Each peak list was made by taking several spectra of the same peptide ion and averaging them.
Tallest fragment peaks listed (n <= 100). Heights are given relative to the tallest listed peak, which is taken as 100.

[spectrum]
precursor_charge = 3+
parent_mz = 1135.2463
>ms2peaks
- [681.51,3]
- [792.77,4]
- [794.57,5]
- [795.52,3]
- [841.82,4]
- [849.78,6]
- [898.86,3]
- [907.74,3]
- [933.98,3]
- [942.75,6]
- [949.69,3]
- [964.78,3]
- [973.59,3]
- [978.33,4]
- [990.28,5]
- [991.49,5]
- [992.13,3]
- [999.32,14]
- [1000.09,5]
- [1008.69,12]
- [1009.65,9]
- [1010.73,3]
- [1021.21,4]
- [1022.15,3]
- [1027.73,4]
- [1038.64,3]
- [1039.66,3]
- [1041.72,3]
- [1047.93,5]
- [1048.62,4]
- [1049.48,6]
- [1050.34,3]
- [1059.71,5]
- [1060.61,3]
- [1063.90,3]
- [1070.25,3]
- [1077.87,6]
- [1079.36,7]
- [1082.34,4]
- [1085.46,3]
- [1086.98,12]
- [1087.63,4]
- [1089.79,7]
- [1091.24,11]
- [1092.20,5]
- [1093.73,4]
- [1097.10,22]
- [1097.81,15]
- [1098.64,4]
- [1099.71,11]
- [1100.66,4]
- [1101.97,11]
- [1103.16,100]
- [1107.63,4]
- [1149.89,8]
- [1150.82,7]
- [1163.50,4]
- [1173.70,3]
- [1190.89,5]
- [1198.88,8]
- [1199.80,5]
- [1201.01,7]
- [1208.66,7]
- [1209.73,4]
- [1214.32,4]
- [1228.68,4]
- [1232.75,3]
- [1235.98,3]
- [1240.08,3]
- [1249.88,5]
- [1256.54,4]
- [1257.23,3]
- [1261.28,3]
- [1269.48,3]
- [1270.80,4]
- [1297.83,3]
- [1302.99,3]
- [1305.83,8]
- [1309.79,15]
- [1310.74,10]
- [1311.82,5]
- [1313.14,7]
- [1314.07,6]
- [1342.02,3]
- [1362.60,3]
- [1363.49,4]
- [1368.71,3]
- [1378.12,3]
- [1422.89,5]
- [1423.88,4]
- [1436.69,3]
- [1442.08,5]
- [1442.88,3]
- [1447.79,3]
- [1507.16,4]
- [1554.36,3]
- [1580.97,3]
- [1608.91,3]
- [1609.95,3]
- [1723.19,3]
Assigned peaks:
y6: 681.51
y7: 794.57
y7 M+1: 795.52
y8: 907.74
b17-98^2: 942.75
b18-98^2: 999.32
y9: 1008.69
y9 M+1: 1009.65
b29^3: 1086.98
y29^3: 1097.81
y10: 1107.63
b21-98^2: 1149.89
y12 or b11: 1309.79
y13: 1422.89
y13 M+1: 1423.88
y15: 1608.91
y15 M+1: 1609.95
Possible identities:
1) LNS(ph)KKTDLNKSEEDLGEITTVTLLNGSIYK, 50%
2) LNSKKT(ph)DLNKSEEDLGEITTVTLLNGSIYK, 25%
3) LNSKKTDLNKS(ph)EEDLGEITTVTLLNGSIYK, 20%
The doubt is over which residue is modified.

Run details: This one is from Plasmodium falciparum. Which fragmentation method? CID. The fragment scans are low resolution (about ±0.5 m/z).